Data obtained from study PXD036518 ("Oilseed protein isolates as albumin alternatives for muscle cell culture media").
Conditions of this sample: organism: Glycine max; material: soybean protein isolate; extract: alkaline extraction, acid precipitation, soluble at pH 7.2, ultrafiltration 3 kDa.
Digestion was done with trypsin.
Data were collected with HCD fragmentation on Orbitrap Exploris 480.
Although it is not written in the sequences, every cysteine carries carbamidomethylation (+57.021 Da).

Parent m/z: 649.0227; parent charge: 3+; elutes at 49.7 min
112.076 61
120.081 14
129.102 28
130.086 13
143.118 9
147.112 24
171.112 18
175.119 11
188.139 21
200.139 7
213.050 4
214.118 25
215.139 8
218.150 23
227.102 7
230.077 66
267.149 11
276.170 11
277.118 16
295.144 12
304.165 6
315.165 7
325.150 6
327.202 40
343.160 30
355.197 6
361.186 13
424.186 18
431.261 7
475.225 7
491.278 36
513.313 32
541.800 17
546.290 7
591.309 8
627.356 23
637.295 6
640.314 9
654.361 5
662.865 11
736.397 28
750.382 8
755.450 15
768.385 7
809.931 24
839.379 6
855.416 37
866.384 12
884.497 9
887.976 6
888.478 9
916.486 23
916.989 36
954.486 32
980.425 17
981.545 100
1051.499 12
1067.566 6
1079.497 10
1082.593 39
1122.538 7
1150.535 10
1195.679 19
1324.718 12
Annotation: imm F (120.081), a2 (143.118), b2 (171.112), y1 (175.119), int(GK(fo)) (214.118), int(IT) (215.139), int(PE) (227.102), int(FF-CO) (267.149), int(K(fo)F-CO) (276.170), int(FE) (277.118), int(FF) (295.144), int(K(fo)F) (304.165), b3 (327.202), int(PEK) (355.197), int(GK(fo)F) (361.186), int(FFE) (424.186), y8^2+ (491.278), y4 (513.313), y9^2+ (541.800), y5 (627.356), y11^2+ (662.865), y12^2+ (736.397), b6 (750.382), y6 (755.450), y13^2+ (809.931), y7 (884.497), y14^2+ (887.976), y14^2+ isotope (888.478), y15^2+ (916.486), y15^2+ isotope (916.989), y8 (981.545), y9 (1082.593), y10 (1195.679), y11 (1324.718)
Ranked matches:
  LGK(fo)FFEITPEKNPQLR, probability 90%
Error: -0.3 ppm | Intensity explained: 58% | Cleavages seen: 13 of 15 | Order taken from the database: P13-L15